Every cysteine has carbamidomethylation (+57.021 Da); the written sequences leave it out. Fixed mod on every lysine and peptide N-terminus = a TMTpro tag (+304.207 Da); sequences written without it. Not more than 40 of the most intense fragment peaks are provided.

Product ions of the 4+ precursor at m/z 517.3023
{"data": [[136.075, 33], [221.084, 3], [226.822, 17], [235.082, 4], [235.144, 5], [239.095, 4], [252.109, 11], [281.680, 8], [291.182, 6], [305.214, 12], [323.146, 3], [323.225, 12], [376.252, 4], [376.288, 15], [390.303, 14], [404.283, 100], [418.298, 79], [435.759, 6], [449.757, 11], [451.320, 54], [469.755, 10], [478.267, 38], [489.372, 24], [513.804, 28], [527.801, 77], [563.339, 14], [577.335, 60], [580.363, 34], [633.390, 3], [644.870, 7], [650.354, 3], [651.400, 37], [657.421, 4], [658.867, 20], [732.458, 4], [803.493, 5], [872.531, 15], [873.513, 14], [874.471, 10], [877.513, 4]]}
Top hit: NHATGLGVVYVAEK
Reliability: 0.99
Close rivals: none
Chemical formula: C81[13C]14H154N20[15N]4O26; Theoretical neutral mass: 2065.1817 Da; Explained intensity: 52%; Bond coverage: 8 of 13; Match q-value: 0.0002; Source protein: Glutamate dehydrogenase (Bd0717, Q6MPX2); Position in protein: 194-207; Organism: Bdellovibrio bacteriovorus; Neutral mass: 2065.180 Da; Order not fixed by the main ion series: N1-L6
Assignments:
Imm-Y: 136.08
y2-H2O^2: 281.68
cleaved tag: 305.21
b6^2: 449.76
y1: 451.32
b7-NH3^2: 469.76
b7^2: 478.27
b8^2: 527.80
y2-NH3: 563.34
b9^2: 577.34
y2: 580.36
y3-H2O: 633.39
b10-NH3^2: 650.35
y3: 651.40
b10^2: 658.87
y4-H2O: 732.46

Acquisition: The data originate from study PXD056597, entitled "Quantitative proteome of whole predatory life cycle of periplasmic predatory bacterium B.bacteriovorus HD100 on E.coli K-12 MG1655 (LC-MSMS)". Organism: Bdellovibrio bacteriovorus HD100. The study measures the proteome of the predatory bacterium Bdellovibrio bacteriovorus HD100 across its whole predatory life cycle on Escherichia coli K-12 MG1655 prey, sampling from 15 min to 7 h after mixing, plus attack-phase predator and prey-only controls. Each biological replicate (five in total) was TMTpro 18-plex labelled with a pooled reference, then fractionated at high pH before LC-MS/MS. Experimental condition: strain: HD100 and K-12 MG1655; material: cell pellet; genotype: wild type; medium: Ca/HEPES buffer. Proteolysis was carried out with trypsin. Acquired on Orbitrap Fusion Lumos.